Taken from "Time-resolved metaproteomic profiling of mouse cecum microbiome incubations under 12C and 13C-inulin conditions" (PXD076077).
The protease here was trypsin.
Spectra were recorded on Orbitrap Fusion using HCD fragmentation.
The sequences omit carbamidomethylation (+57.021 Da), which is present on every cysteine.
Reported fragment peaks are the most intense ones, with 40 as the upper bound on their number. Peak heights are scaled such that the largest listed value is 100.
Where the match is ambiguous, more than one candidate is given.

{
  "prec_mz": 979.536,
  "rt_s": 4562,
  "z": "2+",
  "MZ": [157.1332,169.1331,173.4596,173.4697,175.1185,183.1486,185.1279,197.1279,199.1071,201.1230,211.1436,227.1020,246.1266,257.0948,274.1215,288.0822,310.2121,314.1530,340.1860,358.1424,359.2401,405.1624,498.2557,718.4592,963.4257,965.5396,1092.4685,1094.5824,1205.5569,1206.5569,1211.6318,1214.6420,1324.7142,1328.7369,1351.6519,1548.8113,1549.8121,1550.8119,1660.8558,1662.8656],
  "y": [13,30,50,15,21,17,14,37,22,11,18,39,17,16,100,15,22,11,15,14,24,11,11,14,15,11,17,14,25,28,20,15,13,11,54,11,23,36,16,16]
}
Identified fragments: 157.13 is a(2), 175.12 is y(1), 185.13 is b(2), 359.24 is y(3), 1351.65 is y(11), 1660.86 is y(14)
Ranked matches:
1) ALIPVLPTEEEFPYAIR (fairly high)
Chemical formula: C93H144N20O26; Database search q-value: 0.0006; Residues the ladder does not order: A1-L2, P4-L6, P7-Y14, A15-I16